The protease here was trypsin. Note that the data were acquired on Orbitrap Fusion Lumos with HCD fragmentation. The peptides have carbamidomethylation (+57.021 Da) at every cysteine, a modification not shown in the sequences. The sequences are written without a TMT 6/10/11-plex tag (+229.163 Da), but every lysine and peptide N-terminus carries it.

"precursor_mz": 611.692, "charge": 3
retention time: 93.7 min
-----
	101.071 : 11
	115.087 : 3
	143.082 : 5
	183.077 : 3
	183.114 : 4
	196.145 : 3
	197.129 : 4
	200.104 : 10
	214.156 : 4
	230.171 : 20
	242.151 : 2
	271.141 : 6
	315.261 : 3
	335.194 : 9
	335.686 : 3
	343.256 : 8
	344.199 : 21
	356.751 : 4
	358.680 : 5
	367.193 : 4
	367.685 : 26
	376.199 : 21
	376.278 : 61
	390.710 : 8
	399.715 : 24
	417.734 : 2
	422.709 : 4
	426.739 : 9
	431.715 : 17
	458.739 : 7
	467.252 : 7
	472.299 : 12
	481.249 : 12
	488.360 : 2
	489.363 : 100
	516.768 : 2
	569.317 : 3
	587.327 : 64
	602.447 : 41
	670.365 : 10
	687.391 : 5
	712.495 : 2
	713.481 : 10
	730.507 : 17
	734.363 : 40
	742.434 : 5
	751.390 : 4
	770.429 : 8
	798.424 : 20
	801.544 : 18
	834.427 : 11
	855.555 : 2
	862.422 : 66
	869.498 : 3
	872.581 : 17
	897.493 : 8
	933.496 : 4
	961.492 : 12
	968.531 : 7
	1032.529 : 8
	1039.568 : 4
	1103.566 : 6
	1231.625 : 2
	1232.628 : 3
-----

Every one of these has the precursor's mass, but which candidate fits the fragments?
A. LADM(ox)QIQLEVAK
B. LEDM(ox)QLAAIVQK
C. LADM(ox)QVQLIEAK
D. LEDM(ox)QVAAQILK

D
Compare the matched b and y ions: 2 for A, 6 for B, 2 for C and 15 for D.

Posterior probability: 99%
Peak annotations: 101.071 Imm-Q, 115.087 int AA-CO, 143.082 int AA, 200.104 int AQ, 214.156 int QI-CO, 230.171 tag ion, 242.151 int QI, 271.141 int AAQ, 315.261 a1, 343.256 b1, 376.278 y1, 472.299 b2, 489.363 y2, 569.317 b3-H2O, 587.327 b3, 602.447 y3, 670.365 b4-CH4SO, 712.495 y4-H2O, 713.481 y4-NH3, 730.507 y4, 734.363 b4, 798.424 b5-CH4SO, 801.544 y5, 834.427 a5, 855.555 y6-NH3, 862.422 b5, 872.581 y6, 897.493 b6-CH4SO, 933.496 a6, 961.492 b6, 968.531 b7-CH4SO, 1032.529 b7, 1039.568 b8-CH4SO, 1103.566 b8, 1231.625 b9, 1232.628 b9 isotope